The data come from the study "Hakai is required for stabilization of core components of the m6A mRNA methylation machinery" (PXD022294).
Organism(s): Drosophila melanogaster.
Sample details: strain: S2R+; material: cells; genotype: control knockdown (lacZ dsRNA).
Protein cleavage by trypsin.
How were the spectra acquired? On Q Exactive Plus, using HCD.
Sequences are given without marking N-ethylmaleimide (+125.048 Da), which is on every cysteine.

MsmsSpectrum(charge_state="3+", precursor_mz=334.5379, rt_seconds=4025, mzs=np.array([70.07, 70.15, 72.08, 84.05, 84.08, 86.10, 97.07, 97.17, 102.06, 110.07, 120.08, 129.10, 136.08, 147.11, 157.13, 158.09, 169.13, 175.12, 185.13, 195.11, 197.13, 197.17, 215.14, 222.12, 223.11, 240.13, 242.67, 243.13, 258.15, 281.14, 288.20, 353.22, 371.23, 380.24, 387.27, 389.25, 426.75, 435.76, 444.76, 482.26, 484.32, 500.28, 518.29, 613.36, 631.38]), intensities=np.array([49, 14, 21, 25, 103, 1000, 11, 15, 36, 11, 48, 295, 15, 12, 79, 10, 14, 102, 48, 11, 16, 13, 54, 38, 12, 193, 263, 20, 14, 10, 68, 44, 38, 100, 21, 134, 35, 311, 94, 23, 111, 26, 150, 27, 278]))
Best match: LEKLETLR
Assignment confidence: 99%
PTMs: none | Elemental formula: C44H80N12O14 | Error: +0.2 ppm | Backbone bonds with an ion: 7 of 7 | Protein match: Protein purity of essence (poe, Q9VLT5) | Taxon: Drosophila melanogaster | Residues the ladder does not order: none
Peak labels: 84.05 imm(E-H2O), 84.08 imm(K-NH3), 86.10 imm(L/I), 102.06 imm(E), 158.09 y1-NH3, 175.12 y1, 215.14 a2, 240.13 internal-EK-H2O, 243.13 b2, 258.15 internal-EK, 288.20 y2, 353.22 b3-H2O, 371.23 b3, 380.24 y6^2, 389.25 y3, 435.76 y7-H2O^2, 444.76 y7^2, 500.28 y4-H2O, 518.29 y4, 631.38 y5